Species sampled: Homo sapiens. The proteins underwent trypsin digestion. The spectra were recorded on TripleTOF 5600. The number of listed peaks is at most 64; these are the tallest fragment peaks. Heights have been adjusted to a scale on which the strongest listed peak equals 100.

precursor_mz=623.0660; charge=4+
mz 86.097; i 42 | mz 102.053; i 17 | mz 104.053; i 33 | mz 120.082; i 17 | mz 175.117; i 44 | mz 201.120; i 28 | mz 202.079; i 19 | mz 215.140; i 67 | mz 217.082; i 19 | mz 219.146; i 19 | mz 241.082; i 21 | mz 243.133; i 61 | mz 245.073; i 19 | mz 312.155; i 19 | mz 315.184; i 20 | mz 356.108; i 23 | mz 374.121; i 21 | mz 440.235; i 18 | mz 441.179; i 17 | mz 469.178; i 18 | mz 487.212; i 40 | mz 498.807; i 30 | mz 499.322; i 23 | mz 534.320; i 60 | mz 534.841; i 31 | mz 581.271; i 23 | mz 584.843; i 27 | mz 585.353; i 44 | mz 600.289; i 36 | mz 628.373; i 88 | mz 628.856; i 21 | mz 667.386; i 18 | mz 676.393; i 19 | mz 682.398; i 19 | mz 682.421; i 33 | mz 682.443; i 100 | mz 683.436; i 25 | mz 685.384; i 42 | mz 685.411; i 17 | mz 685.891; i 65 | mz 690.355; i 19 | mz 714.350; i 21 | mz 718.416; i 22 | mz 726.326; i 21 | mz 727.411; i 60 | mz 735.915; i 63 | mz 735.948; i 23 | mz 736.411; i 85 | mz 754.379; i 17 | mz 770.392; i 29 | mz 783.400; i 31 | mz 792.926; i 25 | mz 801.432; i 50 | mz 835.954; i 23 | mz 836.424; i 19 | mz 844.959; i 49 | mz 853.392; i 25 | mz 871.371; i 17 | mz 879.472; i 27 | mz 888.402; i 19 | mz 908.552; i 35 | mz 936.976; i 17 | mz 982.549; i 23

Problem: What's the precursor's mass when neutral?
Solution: Take the m/z, subtract 1.00728, multiply what remains by 4, and you get 2488.235 Da.

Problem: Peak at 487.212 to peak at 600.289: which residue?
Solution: Observed difference: 113.077. Matching residue: leucine or isoleucine (L/I). Residue mass: 113.084.

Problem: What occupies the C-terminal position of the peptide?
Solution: That is arginine (R).

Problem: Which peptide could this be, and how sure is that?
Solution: LEEDINSSMTNSTAASRPPVTLR
How sure: firm

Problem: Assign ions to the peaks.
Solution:
* 736.411 = y14^2+ iso1
* 215.140 = a2
* 685.891 = y13^2+ iso1
* 735.915 = y14^2+
* 243.133 = b2
* 534.320 = y10^2+
* 801.432 = y15^2+
* 175.117 = y1
* 685.384 = y13^2+
* 86.097 = Imm-L/I
* 487.212 = b4
* 600.289 = b5
* 104.053 = Imm-M
* 682.421 = y6
* 498.807 = y9^2+
* 584.843 = y11^2+
* 792.926 = y15-17^2+
* 356.108 = int EED-18
* 374.121 = int EED
* 888.402 = b8
* 836.424 = y16-17^2+
* 936.976 = y18-17^2+
* 871.371 = b8-17

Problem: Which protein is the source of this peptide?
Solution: Poly(rC)-binding protein 1 (PCBP1, Q15365), residues 79 to 101.

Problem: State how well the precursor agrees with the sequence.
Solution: Calculated m/z: 623.0630; error: +4.9 ppm.

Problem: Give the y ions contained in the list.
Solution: y1, y6, y9, y10, y11, y13, y14 and y15.

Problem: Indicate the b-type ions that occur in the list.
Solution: b2, b4, b5 and b8.